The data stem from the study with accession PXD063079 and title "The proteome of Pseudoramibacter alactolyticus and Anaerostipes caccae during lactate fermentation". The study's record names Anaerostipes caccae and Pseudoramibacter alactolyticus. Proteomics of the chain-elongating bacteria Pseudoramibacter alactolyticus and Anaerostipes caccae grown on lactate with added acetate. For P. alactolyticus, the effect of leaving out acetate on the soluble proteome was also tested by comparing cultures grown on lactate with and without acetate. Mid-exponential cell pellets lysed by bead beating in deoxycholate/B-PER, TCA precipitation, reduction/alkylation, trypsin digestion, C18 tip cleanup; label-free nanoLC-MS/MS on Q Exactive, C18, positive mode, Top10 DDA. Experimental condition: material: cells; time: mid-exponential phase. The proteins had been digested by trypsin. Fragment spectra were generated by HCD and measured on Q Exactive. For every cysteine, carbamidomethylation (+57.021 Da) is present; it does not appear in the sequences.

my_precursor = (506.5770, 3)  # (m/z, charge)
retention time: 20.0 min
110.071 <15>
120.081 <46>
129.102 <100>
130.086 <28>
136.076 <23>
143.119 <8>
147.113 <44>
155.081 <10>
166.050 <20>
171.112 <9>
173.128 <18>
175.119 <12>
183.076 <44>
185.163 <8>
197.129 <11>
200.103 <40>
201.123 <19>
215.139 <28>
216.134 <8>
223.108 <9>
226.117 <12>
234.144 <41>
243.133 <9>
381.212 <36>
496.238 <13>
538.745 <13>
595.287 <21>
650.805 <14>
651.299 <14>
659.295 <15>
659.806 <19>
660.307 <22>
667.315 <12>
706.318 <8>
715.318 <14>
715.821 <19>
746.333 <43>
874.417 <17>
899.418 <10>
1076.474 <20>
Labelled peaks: y1 at 147.113, y2 at 234.144, y3 at 381.212, y4 at 496.238, y5 at 659.295, y6 at 746.333, y7 at 874.417, y9 at 1076.474, y9++ at 538.745, y10++ at 595.287, y11++ at 659.806, b2 at 200.103, y1-H2O at 129.102, y1-NH3 at 130.086, y2-H2O at 216.134, y11-H2O++ at 650.805, y11-NH3++ at 651.299, y12-NH3++ at 715.318, b2-NH3 at 183.076, LS-CO internal at 173.128, LS internal at 201.123, EL-CO internal at 215.139, EL internal at 243.133, imm. F at 120.081, imm. Y at 136.076, y11++ isotope at 660.307, y12-NH3++ isotope at 715.821
Possible peptides:
1) AQELSDKSYDFSK (secure, 99%)
Chemical formula: C66H100N16O25
Calculated monoisotopic mass: 1516.7046 Da
Matched intensity: 84%
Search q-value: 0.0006
Protein: Putative iron-sulfur cluster-binding protein (HMP0721_2473, E6MKD7)
Residues: 582-594
Order not fixed by the main ion series: A1-Q2, S5-D6